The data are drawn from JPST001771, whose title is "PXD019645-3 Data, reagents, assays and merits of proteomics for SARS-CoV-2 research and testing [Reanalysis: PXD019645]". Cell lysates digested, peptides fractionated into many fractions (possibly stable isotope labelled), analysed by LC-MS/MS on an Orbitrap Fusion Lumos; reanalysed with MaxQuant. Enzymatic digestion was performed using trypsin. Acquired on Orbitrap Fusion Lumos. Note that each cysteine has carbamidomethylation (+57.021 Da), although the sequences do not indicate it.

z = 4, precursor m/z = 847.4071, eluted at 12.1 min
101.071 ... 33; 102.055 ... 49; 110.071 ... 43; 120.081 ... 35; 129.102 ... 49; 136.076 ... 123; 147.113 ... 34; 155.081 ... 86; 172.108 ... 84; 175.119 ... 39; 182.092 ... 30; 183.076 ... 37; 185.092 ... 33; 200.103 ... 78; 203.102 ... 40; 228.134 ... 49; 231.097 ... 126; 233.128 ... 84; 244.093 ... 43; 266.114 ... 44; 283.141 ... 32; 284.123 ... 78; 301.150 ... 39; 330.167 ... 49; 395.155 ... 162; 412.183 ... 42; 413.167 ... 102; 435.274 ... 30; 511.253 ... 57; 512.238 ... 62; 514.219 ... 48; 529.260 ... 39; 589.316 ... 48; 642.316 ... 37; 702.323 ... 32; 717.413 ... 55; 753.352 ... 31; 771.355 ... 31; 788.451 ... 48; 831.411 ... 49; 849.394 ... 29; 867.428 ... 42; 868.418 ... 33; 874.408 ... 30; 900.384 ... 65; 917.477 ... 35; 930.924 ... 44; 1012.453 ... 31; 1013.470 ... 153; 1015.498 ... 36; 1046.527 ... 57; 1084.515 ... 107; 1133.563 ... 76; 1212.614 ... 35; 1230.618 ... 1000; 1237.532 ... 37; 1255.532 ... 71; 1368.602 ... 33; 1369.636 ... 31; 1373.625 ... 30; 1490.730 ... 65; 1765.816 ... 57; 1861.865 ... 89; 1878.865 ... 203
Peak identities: 1230.618 y11 | 1878.865 b16-18 | 231.097 internal-TE | 136.076 imm. Y | 413.167 b4-17 | 172.108 a2 | 200.103 b2 | 284.123 b3-17 | 1133.563 y10 | 1490.730 y13 | 512.238 b5-17 | 511.253 b5-18 | 1046.527 y9 | 1765.816 b15-17 | 717.413 y6 | 228.134 internal-LN | 129.102 y1-18 | 330.167 internal-TEV | 102.055 imm. E | 788.451 y7 | 589.316 y5 | 110.071 imm. H | 244.093 internal-NE | 867.428 b8-18 | 412.183 b4-18 | 203.102 internal-TE-28 | 301.150 b3 | 529.260 b5 | 183.076 b2-17 | 120.081 imm. F | 1212.614 y11-18 | 147.113 y1 | 101.071 a1 | 185.092 internal-PS | 283.141 b3-18 | 182.092 b2-18
Possible peptides:
* QATEVLNEYFYSHLSNPYPSEEAKEELAK - 90%
Mods: none
Chemical formula: C152H224N36O52
Precursor mass error: +0.1 ppm
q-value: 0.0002
Measured neutral mass: 3385.599 Da
Order taken from the database: Q1-A2, E4-V5, L6-N16, P17-Y18, E25-A28